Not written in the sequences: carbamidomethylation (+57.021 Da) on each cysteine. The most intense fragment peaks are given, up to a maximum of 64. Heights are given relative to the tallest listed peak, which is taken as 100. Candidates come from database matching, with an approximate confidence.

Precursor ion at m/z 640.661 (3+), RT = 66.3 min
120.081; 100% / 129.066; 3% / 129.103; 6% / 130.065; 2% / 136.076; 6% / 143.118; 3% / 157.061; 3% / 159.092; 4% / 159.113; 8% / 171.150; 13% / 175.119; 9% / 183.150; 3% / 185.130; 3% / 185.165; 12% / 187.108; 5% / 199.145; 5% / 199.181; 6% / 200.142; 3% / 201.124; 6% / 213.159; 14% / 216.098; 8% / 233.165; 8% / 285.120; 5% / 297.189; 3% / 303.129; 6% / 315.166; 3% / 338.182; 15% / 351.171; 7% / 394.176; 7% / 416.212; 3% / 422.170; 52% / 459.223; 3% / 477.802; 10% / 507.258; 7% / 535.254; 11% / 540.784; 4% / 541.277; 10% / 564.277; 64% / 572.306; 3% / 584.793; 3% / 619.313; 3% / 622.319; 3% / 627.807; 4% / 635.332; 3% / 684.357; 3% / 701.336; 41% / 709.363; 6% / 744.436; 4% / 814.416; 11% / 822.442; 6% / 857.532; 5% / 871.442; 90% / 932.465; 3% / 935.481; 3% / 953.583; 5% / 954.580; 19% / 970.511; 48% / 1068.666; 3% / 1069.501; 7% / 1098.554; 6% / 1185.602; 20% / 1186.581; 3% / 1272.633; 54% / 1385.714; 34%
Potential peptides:
1) (pyro)-QYFLLSSQVGLHPEYR	99%
PTMs: cyclisation to pyroglutamate on the N-terminus; Formula: C90H130N22O25; Calculated mass: 1918.9577 Da; Backbone bonds with an ion: 11 of 15; Protein: Exostosin-2 (EXT2, Q93063); Observed mass: 1918.961 Da
Ions assigned: 120.081 = imm(F), 136.076 = imm(Y), 175.119 = y(1), 201.124 = internal LS, 216.098 = internal SQ, 285.120 = internal SSQ-H2O, 303.129 = internal SSQ, 315.166 = internal SQV, 338.182 = y(2), 351.171 = y(5)++, 394.176 = a(3), 416.212 = internal LSSQ, 422.170 = b(3), 507.258 = a(4), 535.254 = b(4), 540.784 = y(9)-H2O++, 541.277 = y(9)-NH3++, 564.277 = y(4), 584.793 = y(10)-NH3++, 684.357 = y(12)-H2O++, 701.336 = y(5), 814.416 = y(6), 871.442 = y(7), 970.511 = y(8), 1185.602 = y(10), 1272.633 = y(11), 1385.714 = y(12)

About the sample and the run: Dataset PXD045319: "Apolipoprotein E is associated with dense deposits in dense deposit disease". The biological material was derived from Homo sapiens. Recorded for this sample: material: laser-microdissected glomeruli (FFPE kidney biopsy). The digesting enzyme was trypsin.